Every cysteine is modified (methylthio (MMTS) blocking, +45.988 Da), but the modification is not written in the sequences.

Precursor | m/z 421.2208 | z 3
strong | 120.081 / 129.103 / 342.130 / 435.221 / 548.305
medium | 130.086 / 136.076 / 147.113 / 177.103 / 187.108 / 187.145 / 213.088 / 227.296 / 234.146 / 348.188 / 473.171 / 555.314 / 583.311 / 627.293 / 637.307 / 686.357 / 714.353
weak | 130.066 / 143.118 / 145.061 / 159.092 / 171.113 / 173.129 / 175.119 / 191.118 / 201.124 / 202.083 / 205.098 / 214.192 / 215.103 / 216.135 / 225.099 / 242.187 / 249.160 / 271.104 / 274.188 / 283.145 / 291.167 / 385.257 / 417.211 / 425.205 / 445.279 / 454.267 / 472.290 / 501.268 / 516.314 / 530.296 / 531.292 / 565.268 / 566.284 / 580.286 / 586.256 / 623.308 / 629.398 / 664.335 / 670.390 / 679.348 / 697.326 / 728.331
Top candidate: KIPDEMLSGGSK
Assignment confidence: secure
Other contenders: none
Elemental formula: C53H92N14O19S
Matched intensity: 54%
Bonds covered: 9 of 11
Precursor neutral mass: 1260.641 Da
Order not fixed by the main ion series: K1-I2, P3-D4
Explained peaks: y1 147.113 | y2 234.146 | y3 291.167 | y4 348.188 | y5 435.221 | y6 548.305 | y7 679.348 | b2 242.187 | b4 454.267 | b5 583.311 | b6 714.353 | y1-H2O 129.103 | y1-NH3 130.086 | y2-H2O 216.135 | y5-H2O 417.211 | y6-H2O 530.296 | b5-NH3 566.284 | b6-NH3 697.326 | a2 214.192 | a5 555.314 | a6 686.357 | int. SGG 202.083 | int. PDE 342.130 | int. PDEM 473.171 | int. PDEML 586.256

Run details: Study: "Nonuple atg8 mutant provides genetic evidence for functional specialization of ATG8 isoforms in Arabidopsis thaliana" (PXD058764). Source species: Arabidopsis thaliana. Sample conditions: strain: Col-0; material: seedlings, 7-day-old; extract: streptavidin pull-down of biotinylated proteins, on-bead trypsin digest. Protease: trypsin. MS/MS on Orbitrap Exploris 480, fragmentation by HCD.